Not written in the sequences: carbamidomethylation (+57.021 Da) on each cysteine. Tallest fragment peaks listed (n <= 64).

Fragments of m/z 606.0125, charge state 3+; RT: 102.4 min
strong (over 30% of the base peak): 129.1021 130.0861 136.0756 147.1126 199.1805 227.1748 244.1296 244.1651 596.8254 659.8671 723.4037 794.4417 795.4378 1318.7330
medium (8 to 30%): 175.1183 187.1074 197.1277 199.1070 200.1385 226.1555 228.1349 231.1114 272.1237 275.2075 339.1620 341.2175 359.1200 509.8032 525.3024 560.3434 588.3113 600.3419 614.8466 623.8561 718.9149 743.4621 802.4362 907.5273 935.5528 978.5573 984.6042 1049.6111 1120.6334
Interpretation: ILRSSAPPSLAGPAVSHR 90%
Calculated mass: 1815.0115 Da | Bonds covered: 6 of 17 | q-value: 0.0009 | Taxon: Homo sapiens | Observed mass: 1815.016 Da | Order not shown by the fragments: R3-S9, G12-A14, V15-H17
Peak annotations: 175.1183 y1 | 199.1805 a2 | 227.1748 b2 | 600.3419 p-NH3^3+ | 659.8671 b14^2+ | 723.4037 y7 | 794.4417 y8 | 795.4378 y16^2+ | 907.5273 y9 | 1318.7330 b14

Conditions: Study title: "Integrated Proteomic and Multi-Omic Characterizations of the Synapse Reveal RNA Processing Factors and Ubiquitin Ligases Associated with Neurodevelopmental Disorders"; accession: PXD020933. The study's record names Homo sapiens and Mus musculus. Sample conditions: material: fetal cortex; time: third trimester; extract: postsynaptic density fraction. Enzyme used for proteolysis: trypsin. MS/MS on Q Exactive, fragmentation by HCD.